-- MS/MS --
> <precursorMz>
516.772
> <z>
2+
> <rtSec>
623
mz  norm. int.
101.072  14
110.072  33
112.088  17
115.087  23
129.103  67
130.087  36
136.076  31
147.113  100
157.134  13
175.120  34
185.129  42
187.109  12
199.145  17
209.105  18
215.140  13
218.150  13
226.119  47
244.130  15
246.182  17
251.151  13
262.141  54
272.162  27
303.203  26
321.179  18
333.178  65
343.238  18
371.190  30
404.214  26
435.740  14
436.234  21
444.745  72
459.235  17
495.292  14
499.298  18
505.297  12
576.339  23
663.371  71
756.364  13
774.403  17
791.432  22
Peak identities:
- Imm-Q, 101.072
- y_1-H2O, 129.103
- y_1-NH3, 130.087
- y_1, 147.113
- y_2, 246.182
- internal-TAV, 272.162
- y_9-H2O++, 435.740
- y_9-NH3++, 436.234
- y_9++, 444.745
- y_5, 505.297
- y_6, 576.339
- y_7, 663.371
- y_8-NH3, 774.403
- y_8, 791.432
Putative IDs: {"SGPQSASTAVK": 0.99}
Modifications: none
Share of listed intensity explained: 44%
Backbone bonds with an ion: 7 of 10
Protein: Death-inducer obliterator 1 (DIDO1, Q9BTC0)
Location: 123-133
Observed mass: 1031.529 Da
Order not shown by the fragments: S1-G2, S7-A9

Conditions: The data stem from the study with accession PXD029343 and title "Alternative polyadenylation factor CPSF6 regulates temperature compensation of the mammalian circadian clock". Sample from Homo sapiens. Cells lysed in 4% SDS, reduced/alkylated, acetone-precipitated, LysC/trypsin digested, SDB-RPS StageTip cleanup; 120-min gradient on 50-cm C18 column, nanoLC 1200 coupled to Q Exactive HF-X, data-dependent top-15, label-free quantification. Recorded for this sample: strain: U-2 OS; material: cells. The protein sample was treated with trypsin for digestion. Which fragmentation method? HCD.